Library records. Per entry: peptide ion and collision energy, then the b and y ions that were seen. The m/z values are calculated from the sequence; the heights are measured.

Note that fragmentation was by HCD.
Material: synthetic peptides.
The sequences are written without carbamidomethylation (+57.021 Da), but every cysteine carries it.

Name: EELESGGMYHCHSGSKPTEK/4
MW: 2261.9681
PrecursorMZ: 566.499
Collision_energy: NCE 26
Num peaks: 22
147.1128 2 y(1)
237.6316 1 y(4)^2+
259.0925 8 b(2)
372.1765 2 b(3)
417.2218 2 y(8)^2+
477.5542 1 y(12)^3+
501.2191 1 b(4)
521.2344 3 y(13)^3+
540.2415 8 y(14)^3+
559.2487 39 y(15)^3+
565.7666 3 y(10)^2+
588.2512 100 b(5)
588.2594 100 y(16)^3+
631.2736 42 y(17)^3+
634.2960 5 y(11)^2+
668.9683 25 y(18)^3+
715.8277 5 y(12)^2+
781.3480 1 y(13)^2+
809.8587 2 y(14)^2+
838.3694 4 y(15)^2+
881.8854 9 y(16)^2+
946.4067 1 y(17)^2+

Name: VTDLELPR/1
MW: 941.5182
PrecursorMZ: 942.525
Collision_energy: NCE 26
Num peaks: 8
175.1190 2 y(1)
272.1717 15 y(2)
385.2558 26 y(3)
514.2984 2 y(4)
558.2770 11 b(5)
627.3824 100 y(5)
671.3610 11 b(6)
742.4094 5 y(6)

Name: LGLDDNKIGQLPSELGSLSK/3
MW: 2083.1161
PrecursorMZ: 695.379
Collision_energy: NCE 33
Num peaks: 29
147.1128 16 y(1)
171.1128 21 b(2)
234.1448 9 y(2)
284.1969 7 b(3)
347.2289 6 y(3)
399.2238 9 b(4)
434.2609 4 y(4)
459.2505 49 y(9)^2+
491.2824 19 y(5)
514.2507 4 b(5)
527.7800 7 b(10)^2+
584.3220 5 b(11)^2+
604.3665 18 y(6)
733.4091 12 y(7)
756.3887 12 b(7)
785.9436 8 y(15)^2+
820.4411 25 y(8)
843.4570 11 y(16)^2+
869.4545 11 b(17)^2+
869.4727 11 b(8)
900.9705 16 y(17)^2+
917.4938 100 y(9)
926.4942 7 b(9)
957.5126 8 y(18)^2+
986.0233 21 y(19)^2+
1030.5779 11 y(10)
1054.5527 19 b(10)
1215.6580 19 y(12)
1328.7421 10 y(13)

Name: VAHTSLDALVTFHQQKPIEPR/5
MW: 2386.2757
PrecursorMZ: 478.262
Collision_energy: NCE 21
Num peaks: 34
171.1128 2 b(2)
248.6293 2 b(5)^2+
272.1717 10 y(2)
305.1714 4 b(6)^2+
306.1792 5 y(5)^2+
308.1717 3 b(3)
362.6848 24 b(7)^2+
378.2122 2 y(9)^3+
398.2034 6 b(8)^2+
409.2194 2 b(4)
427.2350 6 y(10)^3+
454.7455 4 b(9)^2+
460.9176 26 y(11)^3+
493.9404 100 y(12)^3+
496.2514 13 b(5)
498.2853 2 y(8)^2+
504.2797 1 b(10)^2+
531.6351 54 y(13)^3+
555.3141 42 y(14)^3+
566.8147 5 y(9)^2+
593.6564 45 y(15)^3+
609.3355 6 b(6)
611.3511 9 y(5)
631.3511 2 y(16)^3+
640.3489 8 y(10)^2+
660.3618 2 y(17)^3+
690.8727 19 y(11)^2+
694.0444 1 y(18)^3+
724.3624 12 b(7)
740.4070 11 y(12)^2+
795.3995 15 b(8)
796.9490 2 y(13)^2+
908.4836 3 b(9)
1040.5629 1 y(18)^2+

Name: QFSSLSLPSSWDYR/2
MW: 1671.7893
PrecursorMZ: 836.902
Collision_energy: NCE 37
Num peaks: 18
175.1190 15 y(1)
276.1343 12 b(2)
338.1823 90 y(2)
363.1663 6 b(3)
450.1983 1 b(4)
453.2092 4 y(3)
455.7063 1 y(7)^2+
563.2824 1 b(5)
639.2885 3 y(4)
726.3206 4 y(5)
813.3526 6 y(6)
910.4053 100 y(7)
1023.4894 17 y(8)
1110.5215 42 y(9)
1223.6055 9 y(10)
1310.6376 9 y(11)
1397.6696 17 y(12)
1544.7380 1 y(13)

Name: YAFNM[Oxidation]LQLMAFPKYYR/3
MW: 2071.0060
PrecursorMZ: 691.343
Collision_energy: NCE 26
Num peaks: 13
175.1190 34 y(1)
235.1077 59 b(2)
594.8154 13 y(9)^2+
658.8446 13 y(10)^2+
715.3867 38 y(11)^2+
726.3933 26 y(5)
788.9044 42 y(12)^2+
845.9258 78 y(13)^2+
873.4617 16 y(6)
919.4600 100 y(14)^2+
944.4988 13 y(7)
954.9786 35 y(15)^2+
1188.6234 12 y(9)

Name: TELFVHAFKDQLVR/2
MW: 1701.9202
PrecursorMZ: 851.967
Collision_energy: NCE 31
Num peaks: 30
175.1190 16 y(1)
231.0975 39 b(2)
274.1874 5 y(2)
344.1816 53 b(3)
387.2714 1 y(3)
473.2451 3 b(8)^2+
488.7823 1 y(8)^2+
491.2500 28 b(4)
515.3300 37 y(4)
557.3118 59 y(9)^2+
590.3184 9 b(5)
606.8460 29 y(10)^2+
630.3569 14 y(5)
680.3802 30 y(11)^2+
727.3774 20 b(6)
736.9222 40 y(12)^2+
758.4519 14 y(6)
798.4145 15 b(7)
801.4435 4 y(13)^2+
905.5203 50 y(7)
945.4828 6 b(8)
976.5574 75 y(8)
1073.5779 1 b(9)
1113.6163 100 y(9)
1188.6047 9 b(10)
1212.6848 30 y(10)
1359.7532 13 y(11)
1429.7474 1 b(12)
1472.8373 1 y(12)
1528.8158 4 b(13)

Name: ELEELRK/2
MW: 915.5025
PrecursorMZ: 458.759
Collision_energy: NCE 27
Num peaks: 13
147.1128 9 y(1)
243.1339 21 b(2)
273.1739 4 y(4)^2+
303.2139 15 y(2)
337.6952 19 y(5)^2+
372.1765 3 b(3)
394.2372 29 y(6)^2+
416.2980 34 y(3)
501.2191 1 b(4)
545.3406 48 y(4)
674.3832 100 y(5)
770.4043 10 b(6)
787.4672 4 y(6)

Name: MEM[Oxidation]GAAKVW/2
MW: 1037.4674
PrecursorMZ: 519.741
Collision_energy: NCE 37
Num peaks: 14
205.0972 100 y(1)
261.0904 76 b(2)
304.1656 38 y(2)
389.6995 7 y(7)^2+
408.1258 17 b(3)
432.2605 33 y(3)
465.1472 6 b(4)
503.2976 33 y(4)
536.1843 12 b(5)
607.2214 10 b(6)
631.3562 41 y(6)
778.3916 18 y(7)
834.3848 7 b(8)
907.4342 4 y(8)

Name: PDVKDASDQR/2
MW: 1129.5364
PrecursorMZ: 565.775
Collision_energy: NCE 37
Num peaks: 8
175.1190 22 y(1)
213.0870 95 b(2)
303.1775 100 y(2)
410.2014 13 y(7)^2+
576.2736 19 y(5)
691.3005 57 y(6)
819.3955 37 y(7)
1033.4908 16 y(9)

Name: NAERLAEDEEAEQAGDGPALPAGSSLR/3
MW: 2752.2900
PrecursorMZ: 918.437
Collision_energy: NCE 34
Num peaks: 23
175.1190 16 y(1)
344.1928 6 y(7)^2+
375.2350 3 y(3)
519.2885 9 y(5)
579.2571 7 b(10)^2+
590.3256 5 y(6)
614.7756 4 b(11)^2+
655.3522 6 b(6)
687.3784 100 y(7)
784.3948 10 b(7)
800.4625 9 y(8)
871.4996 5 y(9)
899.4218 16 b(8)
968.5524 18 y(10)
1025.5739 31 y(11)
1028.4644 16 b(9)
1140.6007 5 y(12)
1157.5070 17 b(10)
1197.6222 20 y(13)
1228.5441 13 b(11)
1268.6593 9 y(14)
1357.5867 16 b(12)
1728.7307 5 b(16)

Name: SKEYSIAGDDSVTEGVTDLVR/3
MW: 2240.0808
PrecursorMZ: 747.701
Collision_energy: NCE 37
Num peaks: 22
175.1190 21 y(1)
216.1343 8 b(2)
274.1874 5 y(2)
298.1397 1 b(5)^2+
345.1768 9 b(3)
387.2714 33 y(3)
502.2984 15 y(4)
508.2402 7 b(4)
577.2540 5 b(11)^2+
595.2722 4 b(5)
603.3461 50 y(5)
702.4145 14 y(6)
708.3563 8 b(6)
759.4359 100 y(7)
779.3934 5 b(7)
888.4785 36 y(8)
951.4418 1 b(9)
989.5262 68 y(9)
1066.4688 4 b(10)
1088.5946 4 y(10)
1153.5007 9 b(11)
1252.5692 2 b(12)